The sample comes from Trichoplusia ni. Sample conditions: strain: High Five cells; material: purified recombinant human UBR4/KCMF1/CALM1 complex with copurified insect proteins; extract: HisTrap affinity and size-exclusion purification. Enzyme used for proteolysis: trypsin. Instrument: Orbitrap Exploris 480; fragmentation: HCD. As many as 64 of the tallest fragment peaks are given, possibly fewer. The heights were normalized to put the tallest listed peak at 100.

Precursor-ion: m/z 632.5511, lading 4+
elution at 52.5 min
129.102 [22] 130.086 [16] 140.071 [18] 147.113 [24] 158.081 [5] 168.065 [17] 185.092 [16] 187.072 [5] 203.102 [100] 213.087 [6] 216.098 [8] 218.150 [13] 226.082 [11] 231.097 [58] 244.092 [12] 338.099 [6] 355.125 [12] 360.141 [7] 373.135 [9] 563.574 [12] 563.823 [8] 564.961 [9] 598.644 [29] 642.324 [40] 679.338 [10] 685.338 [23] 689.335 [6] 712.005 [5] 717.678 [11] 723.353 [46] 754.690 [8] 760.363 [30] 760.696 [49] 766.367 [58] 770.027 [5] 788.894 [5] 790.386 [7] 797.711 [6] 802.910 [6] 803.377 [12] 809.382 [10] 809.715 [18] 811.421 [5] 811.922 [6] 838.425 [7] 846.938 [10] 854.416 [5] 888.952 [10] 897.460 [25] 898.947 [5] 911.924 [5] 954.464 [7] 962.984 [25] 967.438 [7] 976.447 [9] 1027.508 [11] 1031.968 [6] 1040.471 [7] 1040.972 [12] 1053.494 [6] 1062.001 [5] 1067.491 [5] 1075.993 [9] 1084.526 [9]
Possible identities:
1. TEENEMTASMTARRITTEEQAK | very high
PTMs: none | Formula: C100H171N31O41S2 | Theoretical neutral mass: 2526.1690 Da | Mass error: +2.5 ppm | Bond coverage: 11 of 21 | Protein: Uncharacterized abhydrolase domain-containing protein DDB_G0269086-like (LOC113499605, A0A7E5W617) | Measured neutral mass: 2526.175 Da
Fragment assignments: 147.11 [y1], 218.15 [y2], 811.42 [y14 2+], 846.94 [y15 2+], 564.96 [y15 3+], 897.46 [y16 2+], 598.64 [y16 3+], 962.98 [y17 2+], 642.32 [y17 3+], 1027.51 [y18 2+], 685.34 [y18 3+], 1084.53 [y19 2+], 723.35 [y19 3+], 766.37 [y20 3+], 809.38 [y21 3+], 231.10 [b2], 360.14 [b3], 911.92 [b16 2+], 129.10 [y1-H2O], 130.09 [y1-NH3], 802.91 [y14-NH3 2+], 838.43 [y15-NH3 2+], 888.95 [y16-NH3 2+], 954.46 [y17-NH3 2+], 213.09 [b2-H2O], 203.10 [a2], 216.10 [internal EN-CO], 226.08 [internal EN-H2O], 244.09 [internal EN], 355.13 [internal EEN-H2O], 373.14 [internal EEN], 809.72 [y21 3+ 13C], 811.92 [y14 2+ 13C]